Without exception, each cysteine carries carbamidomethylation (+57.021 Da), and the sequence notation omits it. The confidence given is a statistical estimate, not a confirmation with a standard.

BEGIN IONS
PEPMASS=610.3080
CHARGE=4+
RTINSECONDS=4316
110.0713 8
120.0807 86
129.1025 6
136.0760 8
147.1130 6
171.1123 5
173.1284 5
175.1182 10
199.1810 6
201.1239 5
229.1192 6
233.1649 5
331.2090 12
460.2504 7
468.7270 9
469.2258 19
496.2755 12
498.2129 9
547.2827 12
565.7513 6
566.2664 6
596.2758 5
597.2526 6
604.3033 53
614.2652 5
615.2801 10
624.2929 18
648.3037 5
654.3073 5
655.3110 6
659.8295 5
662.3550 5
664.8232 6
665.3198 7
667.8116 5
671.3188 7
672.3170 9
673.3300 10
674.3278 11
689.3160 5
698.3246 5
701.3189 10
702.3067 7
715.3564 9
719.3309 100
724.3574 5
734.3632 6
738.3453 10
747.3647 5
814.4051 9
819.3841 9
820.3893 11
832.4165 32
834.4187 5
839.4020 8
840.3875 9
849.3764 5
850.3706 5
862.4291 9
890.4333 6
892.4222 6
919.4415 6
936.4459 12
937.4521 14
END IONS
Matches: {"QTSDTVSGEKDVVFLIDGSEGVR": "fairly confident, 90%"}
Formula: C103H168N28O40
Calculated mass: 2437.1973 Da
Precursor mass error: +2.3 ppm
Intensity explained: 59%
Bonds covered: 9 of 22
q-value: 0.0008
Measured neutral mass: 2437.203 Da
Stretches of unproven order: Q1-S7, G8-V12, V13-F14, I16-D17, G21-V22
Fragment matches: immonium F = 120.08, TV-CO internal = 173.13, y1 = 175.12, TV internal = 201.12, ID internal = 229.12, y3 = 331.21, y4 = 460.25, y5 = 547.28, b11-H2O++ = 565.75, y6 = 604.30, b12-H2O++ = 615.28, b12++ = 624.29, b13-H2O++ = 664.82, b13-NH3++ = 665.32, b7-H2O = 701.32, b7-NH3 = 702.31, b7 = 719.33, b14-H2O++ = 738.35, b14++ = 747.36, y8-H2O = 814.41, y8 = 832.42, b18-H2O++ = 937.45

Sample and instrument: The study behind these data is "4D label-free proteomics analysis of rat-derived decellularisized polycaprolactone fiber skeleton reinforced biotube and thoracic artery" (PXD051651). Source species: Rattus norvegicus. Experimental condition: material: decellularized polycaprolactone fiber reinforced biotube. Digest: trypsin. MS instrument: Orbitrap Fusion | fragmentation: HCD.